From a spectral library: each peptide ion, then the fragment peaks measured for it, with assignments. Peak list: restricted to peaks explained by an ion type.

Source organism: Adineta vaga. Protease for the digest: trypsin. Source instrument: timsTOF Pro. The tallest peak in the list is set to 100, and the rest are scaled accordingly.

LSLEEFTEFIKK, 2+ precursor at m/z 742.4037
275.208	17	y2
296.194	18	b3-H2O
314.207	17	b3
378.167	18	internal-EFT
388.294	24	y3
415.257	9	a4
443.253	12	b4
459.211	27	internal-SLEE
535.356	28	y4
572.297	26	b5
642.349	77	y10 2+
664.405	29	y5
676.859	12	y11-H2O 2+
685.868	71	y11 2+
701.342	13	b6-H2O
719.362	23	b6
733.399	24	prec-H2O 2+
765.449	77	y6
912.524	58	y7
1023.561	10	y8-H2O
1024.555	14	y8-NH3
1041.559	100	y8
1096.517	11	b9
1152.596	18	y9-H2O
1170.601	81	y9
1283.687	25	y10
Estimated probability: 99%